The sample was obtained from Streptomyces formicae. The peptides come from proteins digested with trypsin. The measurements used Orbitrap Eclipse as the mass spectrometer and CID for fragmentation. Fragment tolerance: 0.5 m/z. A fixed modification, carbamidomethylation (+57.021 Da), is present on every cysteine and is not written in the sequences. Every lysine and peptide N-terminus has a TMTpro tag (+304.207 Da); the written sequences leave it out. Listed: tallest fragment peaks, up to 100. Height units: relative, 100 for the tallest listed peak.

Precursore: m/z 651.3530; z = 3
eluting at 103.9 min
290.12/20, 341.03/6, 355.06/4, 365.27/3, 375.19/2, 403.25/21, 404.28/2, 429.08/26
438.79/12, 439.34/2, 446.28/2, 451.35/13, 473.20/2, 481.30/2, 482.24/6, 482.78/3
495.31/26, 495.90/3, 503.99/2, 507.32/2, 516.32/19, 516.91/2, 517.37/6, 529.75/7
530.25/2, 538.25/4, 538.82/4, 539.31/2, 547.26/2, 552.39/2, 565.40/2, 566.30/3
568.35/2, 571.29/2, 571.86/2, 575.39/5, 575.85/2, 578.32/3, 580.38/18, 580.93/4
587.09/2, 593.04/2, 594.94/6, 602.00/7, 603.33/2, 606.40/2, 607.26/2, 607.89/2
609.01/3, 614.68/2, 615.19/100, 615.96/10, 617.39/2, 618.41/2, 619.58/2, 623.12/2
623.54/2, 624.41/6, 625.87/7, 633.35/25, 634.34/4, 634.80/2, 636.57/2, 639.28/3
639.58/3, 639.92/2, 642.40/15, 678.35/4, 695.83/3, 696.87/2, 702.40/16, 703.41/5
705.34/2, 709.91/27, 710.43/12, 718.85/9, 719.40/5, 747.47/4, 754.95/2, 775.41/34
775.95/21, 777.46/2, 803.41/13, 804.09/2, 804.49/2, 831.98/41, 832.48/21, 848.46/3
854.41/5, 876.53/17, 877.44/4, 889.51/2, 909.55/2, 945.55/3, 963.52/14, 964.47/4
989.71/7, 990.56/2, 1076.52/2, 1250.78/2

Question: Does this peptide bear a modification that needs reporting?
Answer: No, there is none to report.

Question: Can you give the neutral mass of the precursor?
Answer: 1951.037 Da, obtained as 3 × (m/z − 1.00728).

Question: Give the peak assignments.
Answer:
290.12 y2 +DR
403.25 y3 +L
516.32 y4 +I
702.40 y5 +W
803.41 y6 +T
963.52 y7 +C
482.24 y7 2+
1076.52 y8 +L
538.82 y8 2+
747.47 b4
876.53 b5 +E
438.79 b5 2+
989.71 b6 +L
495.31 b6 2+
575.39 b7 2+ +C
625.87 b8 2+ +T
775.41 b10 2+ +WI
831.98 b11 2+ +L
889.51 b12 2+ +D
404.28 y3 isotope
703.41 y5 isotope
877.44 b5 isotope
964.47 y7 isotope
990.56 b6 isotope

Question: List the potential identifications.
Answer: LVTEELCTWILDR (0.99)

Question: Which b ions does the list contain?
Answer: b4, b5, b6, b7, b8, b10, b11 and b12.